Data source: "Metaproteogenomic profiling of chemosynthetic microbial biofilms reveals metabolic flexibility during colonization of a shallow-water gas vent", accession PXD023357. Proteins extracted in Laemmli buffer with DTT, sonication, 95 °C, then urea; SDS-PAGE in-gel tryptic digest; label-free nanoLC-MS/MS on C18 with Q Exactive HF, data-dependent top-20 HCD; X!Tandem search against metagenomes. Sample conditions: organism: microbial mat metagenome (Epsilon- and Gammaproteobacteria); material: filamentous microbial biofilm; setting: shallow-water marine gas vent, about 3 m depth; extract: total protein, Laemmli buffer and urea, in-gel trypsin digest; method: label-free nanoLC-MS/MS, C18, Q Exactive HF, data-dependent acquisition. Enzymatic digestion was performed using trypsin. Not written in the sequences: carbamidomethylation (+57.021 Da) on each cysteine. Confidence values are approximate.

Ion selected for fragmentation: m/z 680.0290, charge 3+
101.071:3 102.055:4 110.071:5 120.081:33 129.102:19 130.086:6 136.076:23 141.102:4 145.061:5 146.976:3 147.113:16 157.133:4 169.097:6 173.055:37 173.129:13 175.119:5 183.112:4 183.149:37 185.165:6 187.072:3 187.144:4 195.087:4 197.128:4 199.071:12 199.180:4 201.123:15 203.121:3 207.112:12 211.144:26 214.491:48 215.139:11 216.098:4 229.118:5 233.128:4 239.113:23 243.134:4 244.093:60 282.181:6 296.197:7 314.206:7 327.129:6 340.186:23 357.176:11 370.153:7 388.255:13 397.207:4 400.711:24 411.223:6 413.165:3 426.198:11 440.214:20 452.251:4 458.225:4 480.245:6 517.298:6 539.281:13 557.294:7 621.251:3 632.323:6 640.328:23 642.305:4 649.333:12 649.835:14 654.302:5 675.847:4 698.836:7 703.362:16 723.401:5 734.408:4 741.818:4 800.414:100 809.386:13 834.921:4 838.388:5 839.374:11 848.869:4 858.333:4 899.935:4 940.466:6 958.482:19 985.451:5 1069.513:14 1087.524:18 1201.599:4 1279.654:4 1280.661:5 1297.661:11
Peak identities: 147.11 = y1 +K | 388.26 = y4 +AGI | 517.30 = y5 +E | 632.32 = y6 +D | 703.36 = y7 +A | 800.41 = y8 +P | 400.71 = y8^2 | 958.48 = y10 +GT | 1087.52 = y11 +E | 1297.66 = y13 +PL | 649.33 = y13^2 | 173.06 = b2 +DG | 244.09 = b3 +A | 357.18 = b4 +L | 458.23 = b5 +T | 557.29 = b6 +V | 129.10 = y1-H2O | 130.09 = y1-NH3 | 940.47 = y10-H2O | 1069.51 = y11-H2O | 1279.65 = y13-H2O | 640.33 = y13-H2O^2 | 675.85 = y14-H2O^2 | 440.21 = b5-H2O | 539.28 = b6-H2O | 723.40 = b8-H2O | 145.06 = a2 | 216.10 = a3 | 141.10 = internal-AP-CO | 169.10 = internal-AP | 173.13 = internal-TV-CO | 183.11 = internal-TV-H2O | 183.15 = internal-PL-CO | 187.07 = internal-EG | 187.14 = internal-LT-CO | 197.13 = internal-LT-H2O | 201.12 = internal-TV | 211.14 = internal-PL | 215.14 = internal-LT | 243.13 = internal-LE | 282.18 = internal-IAP | 296.20 = internal-LTV-H2O | 314.21 = internal-LTV | 340.19 = internal-PLE | 397.21 = internal-PLEG | 411.22 = internal-APLE | 413.17 = internal-PADE | 102.06 = imm. E | 649.84 = y13^2 iso1 | 1280.66 = y13-H2O iso1
Peptide candidates:
* DGALTVIAPLEGTPADEAGIK (secure, 99%)
Modifications: none | Chemical formula: C89H148N22O32 | Monoisotopic mass: 2037.0630 Da | Precursor error: +1.1 ppm | Cleavages seen: 14 of 20 | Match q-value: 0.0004 | Residues whose order the peaks leave open: D1-G2, I7-A8, P9-L10, G12-T13, A18-I20